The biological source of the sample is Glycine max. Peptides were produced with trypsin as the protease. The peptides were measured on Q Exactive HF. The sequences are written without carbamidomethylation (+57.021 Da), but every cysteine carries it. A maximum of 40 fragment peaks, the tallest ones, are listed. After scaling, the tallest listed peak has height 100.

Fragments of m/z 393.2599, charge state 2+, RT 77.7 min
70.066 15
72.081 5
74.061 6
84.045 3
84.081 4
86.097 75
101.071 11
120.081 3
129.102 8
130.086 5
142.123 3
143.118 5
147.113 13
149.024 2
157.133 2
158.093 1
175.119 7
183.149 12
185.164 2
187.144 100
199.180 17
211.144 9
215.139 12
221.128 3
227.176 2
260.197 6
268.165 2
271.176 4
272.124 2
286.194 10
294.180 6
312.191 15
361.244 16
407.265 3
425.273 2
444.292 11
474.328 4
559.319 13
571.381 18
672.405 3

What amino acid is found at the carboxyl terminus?
Lysine, written K.

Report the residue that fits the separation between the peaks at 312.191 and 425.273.
The difference is 113.082, which corresponds to leucine or isoleucine (L/I), residue mass 113.084.

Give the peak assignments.
ion	m/z
imm(P)	70.066
a1	74.061
imm(K-NH3)	84.081
imm(L/I)	86.097
y1-H2O	129.102
y1-NH3	130.086
y1	147.113
int LP-CO	183.149
a2	187.144
int LP	211.144
b2	215.139
y2	260.197
y5(2+)	286.194
b3-H2O	294.180
b3	312.191
y3	361.244
b4-H2O	407.265
b4	425.273
y4	474.328
y5	571.381

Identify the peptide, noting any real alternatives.
TLPITLK
Chance of being right: 98%
Lower-ranked matches: -

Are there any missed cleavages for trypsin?
There are none.